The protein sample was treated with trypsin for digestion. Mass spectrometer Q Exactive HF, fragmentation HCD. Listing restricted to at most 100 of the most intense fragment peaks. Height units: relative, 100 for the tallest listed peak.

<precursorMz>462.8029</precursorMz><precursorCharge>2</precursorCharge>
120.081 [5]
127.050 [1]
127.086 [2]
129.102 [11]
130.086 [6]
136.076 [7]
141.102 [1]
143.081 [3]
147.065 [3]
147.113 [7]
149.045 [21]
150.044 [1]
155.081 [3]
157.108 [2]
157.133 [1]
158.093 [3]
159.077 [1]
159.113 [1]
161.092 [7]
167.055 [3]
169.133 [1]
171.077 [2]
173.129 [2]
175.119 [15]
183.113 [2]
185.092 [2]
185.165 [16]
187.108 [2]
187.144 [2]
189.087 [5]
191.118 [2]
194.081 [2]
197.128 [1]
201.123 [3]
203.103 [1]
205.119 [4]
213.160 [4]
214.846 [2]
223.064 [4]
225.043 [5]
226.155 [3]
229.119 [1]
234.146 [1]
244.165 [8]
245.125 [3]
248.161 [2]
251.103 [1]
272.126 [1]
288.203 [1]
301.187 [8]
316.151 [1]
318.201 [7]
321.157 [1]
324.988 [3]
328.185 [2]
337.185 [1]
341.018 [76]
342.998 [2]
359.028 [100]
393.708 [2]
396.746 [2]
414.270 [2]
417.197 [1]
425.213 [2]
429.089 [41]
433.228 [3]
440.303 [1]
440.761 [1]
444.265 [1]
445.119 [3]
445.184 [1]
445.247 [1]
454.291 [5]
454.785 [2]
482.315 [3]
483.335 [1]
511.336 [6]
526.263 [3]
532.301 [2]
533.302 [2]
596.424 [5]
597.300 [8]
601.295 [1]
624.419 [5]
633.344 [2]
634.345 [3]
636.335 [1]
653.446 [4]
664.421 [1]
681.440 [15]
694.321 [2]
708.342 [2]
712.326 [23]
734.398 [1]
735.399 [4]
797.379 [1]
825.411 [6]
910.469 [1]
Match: RVLAALGPK
Chance of being right: 0.90
Modified residues: none | Theoretical neutral mass: 923.5916 Da | Error: -0.4 ppm | Intensity explained: 15% | Observed mass: 923.591 Da
What each peak is: y1-H2O (129.102); y1-NH3 (130.086); y1 (147.113); y2-H2O (226.155); y2 (244.165); y3 (301.187); y4 (414.270); b4 (440.303); p-NH3++ (454.291); b5 (511.336); a6 (596.424); b6 (624.419); a7 (653.446); b7 (681.440)